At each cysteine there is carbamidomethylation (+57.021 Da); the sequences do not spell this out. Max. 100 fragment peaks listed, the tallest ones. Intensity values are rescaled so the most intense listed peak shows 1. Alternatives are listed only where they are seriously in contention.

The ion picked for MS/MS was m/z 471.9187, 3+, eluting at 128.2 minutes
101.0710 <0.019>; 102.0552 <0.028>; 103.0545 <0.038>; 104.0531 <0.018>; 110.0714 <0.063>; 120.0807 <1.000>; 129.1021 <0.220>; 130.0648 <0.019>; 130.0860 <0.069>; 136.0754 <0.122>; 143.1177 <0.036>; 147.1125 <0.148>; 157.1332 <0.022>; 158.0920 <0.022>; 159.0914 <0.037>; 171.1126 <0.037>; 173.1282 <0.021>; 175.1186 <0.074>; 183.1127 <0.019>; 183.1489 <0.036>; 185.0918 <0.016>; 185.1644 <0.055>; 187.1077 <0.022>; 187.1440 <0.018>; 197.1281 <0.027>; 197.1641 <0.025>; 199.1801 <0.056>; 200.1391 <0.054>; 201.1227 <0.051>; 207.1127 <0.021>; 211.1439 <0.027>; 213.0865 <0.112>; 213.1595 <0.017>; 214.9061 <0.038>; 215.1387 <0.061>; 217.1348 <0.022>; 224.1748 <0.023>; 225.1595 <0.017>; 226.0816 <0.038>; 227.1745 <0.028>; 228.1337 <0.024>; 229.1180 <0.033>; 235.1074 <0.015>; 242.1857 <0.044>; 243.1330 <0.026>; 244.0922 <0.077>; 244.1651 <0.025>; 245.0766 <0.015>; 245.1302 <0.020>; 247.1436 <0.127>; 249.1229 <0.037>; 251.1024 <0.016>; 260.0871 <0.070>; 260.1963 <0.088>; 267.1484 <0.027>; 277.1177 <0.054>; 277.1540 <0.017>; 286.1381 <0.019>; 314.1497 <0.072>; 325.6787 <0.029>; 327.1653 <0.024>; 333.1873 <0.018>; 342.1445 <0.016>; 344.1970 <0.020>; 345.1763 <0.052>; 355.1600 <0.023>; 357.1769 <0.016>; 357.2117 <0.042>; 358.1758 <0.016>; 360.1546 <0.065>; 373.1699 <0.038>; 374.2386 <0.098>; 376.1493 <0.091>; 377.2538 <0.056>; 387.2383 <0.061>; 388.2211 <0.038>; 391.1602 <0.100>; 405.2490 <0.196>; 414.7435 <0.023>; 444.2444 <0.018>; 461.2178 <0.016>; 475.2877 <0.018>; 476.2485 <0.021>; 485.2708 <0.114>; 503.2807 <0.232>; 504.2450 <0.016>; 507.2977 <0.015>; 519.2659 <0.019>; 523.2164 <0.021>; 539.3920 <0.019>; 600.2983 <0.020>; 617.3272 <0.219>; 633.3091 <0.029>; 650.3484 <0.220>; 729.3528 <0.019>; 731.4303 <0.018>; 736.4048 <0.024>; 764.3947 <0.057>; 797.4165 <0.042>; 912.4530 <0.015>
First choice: KIYPDFFENLK
Posterior probability: 99%
Alternatives: -
Mods: none
Elemental formula: C69H100N14O18
Calculated monoisotopic mass: 1412.7340 Da
Cleavages seen: 8 of 10
Order not fixed by the main ion series: K1-I2, P4-D5
Fragment matches: immonium E at 102.0552, immonium F at 120.0807, y1-H2O at 129.1021, y1-NH3 at 130.0860, immonium Y at 136.0754, y1 at 147.1125, internal PD-CO at 185.0918, internal NL-CO at 200.1391, internal PD at 213.0865, b2-H2O at 224.1748, b2-NH3 at 225.1595, internal EN-H2O at 226.0816, internal NL at 228.1337, b2 at 242.1857, internal EN at 244.0922, internal FE-CO at 249.1229, y2 at 260.1963, internal FE at 277.1177, internal IY at 277.1540, y5 2+ at 325.6787, internal ENL at 357.1769, y3-NH3 at 357.2117, internal PDF at 360.1546, y3 at 374.2386, internal YPD at 376.1493, a3 at 377.2538, b3-H2O at 387.2383, b3-NH3 at 388.2211, internal FEN at 391.1602, b3 at 405.2490, b4-NH3 at 485.2708, y4 at 503.2807, internal FENL at 504.2450, internal YPDF at 523.2164, b5-NH3 at 600.2983, b5 at 617.3272, y5 at 650.3484, a6 at 736.4048, b6 at 764.3947, y6 at 797.4165

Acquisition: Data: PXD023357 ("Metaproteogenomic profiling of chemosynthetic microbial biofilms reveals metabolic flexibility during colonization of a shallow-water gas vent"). Sample details: organism: microbial mat metagenome (Epsilon- and Gammaproteobacteria); material: filamentous microbial biofilm; setting: shallow-water marine gas vent, about 3 m depth; extract: total protein, Laemmli buffer and urea, in-gel trypsin digest; method: label-free nanoLC-MS/MS, C18, Q Exactive HF, data-dependent acquisition. Peptides were produced with trypsin as the protease.